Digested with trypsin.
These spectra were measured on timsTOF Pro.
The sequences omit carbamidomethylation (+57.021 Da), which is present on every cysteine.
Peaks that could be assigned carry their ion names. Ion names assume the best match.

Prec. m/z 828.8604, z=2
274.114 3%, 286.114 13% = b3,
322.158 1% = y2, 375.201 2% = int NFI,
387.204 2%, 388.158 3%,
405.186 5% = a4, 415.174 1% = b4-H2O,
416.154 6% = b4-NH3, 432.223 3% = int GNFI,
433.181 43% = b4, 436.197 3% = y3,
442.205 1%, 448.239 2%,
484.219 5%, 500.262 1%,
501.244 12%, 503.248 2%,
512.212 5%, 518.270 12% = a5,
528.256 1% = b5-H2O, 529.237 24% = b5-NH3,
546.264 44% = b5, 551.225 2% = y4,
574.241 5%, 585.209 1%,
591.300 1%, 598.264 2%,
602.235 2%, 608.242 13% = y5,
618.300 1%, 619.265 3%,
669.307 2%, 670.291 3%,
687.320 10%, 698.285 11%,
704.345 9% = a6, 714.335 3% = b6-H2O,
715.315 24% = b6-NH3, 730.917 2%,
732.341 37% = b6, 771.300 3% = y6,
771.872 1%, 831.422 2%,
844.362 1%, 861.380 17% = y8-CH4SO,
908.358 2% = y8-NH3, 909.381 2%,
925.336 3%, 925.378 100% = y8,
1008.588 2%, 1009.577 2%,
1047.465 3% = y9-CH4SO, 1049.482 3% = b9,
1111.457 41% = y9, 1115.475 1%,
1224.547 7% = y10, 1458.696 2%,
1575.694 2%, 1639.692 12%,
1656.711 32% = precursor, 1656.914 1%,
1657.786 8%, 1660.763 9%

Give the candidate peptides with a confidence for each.
NGNFIWPGYGDNM[Oxidation]R, probability 99%

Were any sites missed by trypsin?
No, none.

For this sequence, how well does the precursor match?
From the calculated m/z, 828.8648, an error of -5.3 ppm follows.